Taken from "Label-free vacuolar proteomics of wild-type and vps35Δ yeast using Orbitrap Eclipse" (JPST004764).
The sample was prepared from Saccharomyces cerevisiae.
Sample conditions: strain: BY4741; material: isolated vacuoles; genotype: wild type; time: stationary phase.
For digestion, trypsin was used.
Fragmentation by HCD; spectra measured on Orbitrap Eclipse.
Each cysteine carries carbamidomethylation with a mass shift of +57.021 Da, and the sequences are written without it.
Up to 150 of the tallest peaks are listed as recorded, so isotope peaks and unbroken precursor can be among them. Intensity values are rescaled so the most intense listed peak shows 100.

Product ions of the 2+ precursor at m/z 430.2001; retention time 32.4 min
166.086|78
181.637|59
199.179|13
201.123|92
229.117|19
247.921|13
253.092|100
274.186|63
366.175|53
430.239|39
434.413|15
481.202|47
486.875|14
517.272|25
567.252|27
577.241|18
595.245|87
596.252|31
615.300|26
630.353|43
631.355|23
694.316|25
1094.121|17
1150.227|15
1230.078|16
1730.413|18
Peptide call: DHLDNVF
Assignment confidence: confident, 98%
Lower-ranked matches: none in contention
Modifications: none
Chemical formula: C38H54N10O13
Monoisotopic mass: 858.3872 Da
Precursor mass error: -1.8 ppm
Share of listed intensity explained: 57%
Species: Saccharomyces cerevisiae
Measured neutral mass: 858.386 Da
Order not fixed by the main ion series: D1-H2
Annotated peaks:
253.092 → b2
201.123 → int. LD-CO
595.245 → b5
166.086 → y1
366.175 → b3
481.202 → b4
596.252 → b5 iso1
567.252 → a5
694.316 → b6
229.117 → int. LD